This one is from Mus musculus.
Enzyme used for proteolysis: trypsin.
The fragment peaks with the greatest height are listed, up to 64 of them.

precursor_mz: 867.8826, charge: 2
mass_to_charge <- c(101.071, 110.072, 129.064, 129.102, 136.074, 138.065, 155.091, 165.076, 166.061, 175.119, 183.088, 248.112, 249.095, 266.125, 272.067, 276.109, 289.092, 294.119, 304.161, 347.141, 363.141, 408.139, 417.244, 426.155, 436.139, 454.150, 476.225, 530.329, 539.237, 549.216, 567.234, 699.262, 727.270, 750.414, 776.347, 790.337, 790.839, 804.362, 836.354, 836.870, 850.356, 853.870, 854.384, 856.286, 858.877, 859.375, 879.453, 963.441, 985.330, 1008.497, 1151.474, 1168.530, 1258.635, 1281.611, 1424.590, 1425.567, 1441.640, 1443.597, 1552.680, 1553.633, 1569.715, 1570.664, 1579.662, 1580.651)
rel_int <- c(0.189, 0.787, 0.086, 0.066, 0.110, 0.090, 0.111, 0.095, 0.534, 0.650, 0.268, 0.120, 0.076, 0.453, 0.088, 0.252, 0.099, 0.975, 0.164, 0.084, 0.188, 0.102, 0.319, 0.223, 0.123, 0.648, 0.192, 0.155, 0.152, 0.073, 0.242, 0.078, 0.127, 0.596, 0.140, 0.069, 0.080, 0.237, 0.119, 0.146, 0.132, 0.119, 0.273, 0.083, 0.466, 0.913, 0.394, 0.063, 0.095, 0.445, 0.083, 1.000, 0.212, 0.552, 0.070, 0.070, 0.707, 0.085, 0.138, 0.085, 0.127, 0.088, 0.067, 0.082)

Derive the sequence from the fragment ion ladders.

The precursor is at m/z 867.8826, its charge is 2+, and its neutral mass is 1733.751 Da.

y series, read from the C-terminus, beginning at water plus a proton (19.018):
y1 175.119: +156.101 = R
y2 304.161: +129.042 = E
y3 417.244: +113.083 = L/I
y4 530.329: +113.085 = L/I
y6 750.414: +220.085 = a mass that would fit G + Y
y7 879.453: +129.039 = E
y8 1008.497: +129.044 = E
y9 1168.530: +160.033 = C(+57.02)
y10 1281.611: +113.081 = L/I
y11 1441.640: +160.029 = C(+57.02)
y12 1569.715: +128.075 = Q
From the final y ion to the whole peptide (MH+): 165.04 = H with the terminal +27.99

In the b series, reading runs from the N-terminus and begins at a proton (1.007):
b1 166.061: +165.054 = H with the terminal +27.99
b2 294.119: +128.058 = Q
b3 454.150: +160.031 = C(+57.02)
b4 567.234: +113.084 = L/I
b5 727.270: +160.036 = C(+57.02)

Sequence with mass gaps: [Formyl]-HQC[Carbamidomethyl]LC[Carbamidomethyl]EE[220.085]LLER. Leu and Ile weigh the same, so both are written L.

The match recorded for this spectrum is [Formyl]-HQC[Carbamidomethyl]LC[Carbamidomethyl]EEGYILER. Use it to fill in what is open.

220.085 Da is GY, whose residues add up to 220.085.
Peptide mass: 1733.750 Da (calculated).

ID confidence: high, 90%
Fragment annotation:
101.07 → imm. Q
110.07 → imm. H
136.07 → imm. Y
138.07 → a(1)
166.06 → b(1)
175.12 → y(1)
266.13 → a(2)
276.11 → b(2)-H2O
294.12 → b(2)
304.16 → y(2)
417.24 → y(3)
426.16 → a(3)
436.14 → b(3)-H2O
454.15 → b(3)
530.33 → y(4)
539.24 → a(4)
567.23 → b(4)
727.27 → b(5)
750.41 → y(6)
776.35 → y(12)-H2O^2+
858.88 → precursor-H2O^2+
859.38 → precursor-NH3^2+
879.45 → y(7)
1008.50 → y(8)
1168.53 → y(9)
1281.61 → y(10)
1441.64 → y(11)
1552.68 → y(12)-NH3
1569.72 → y(12)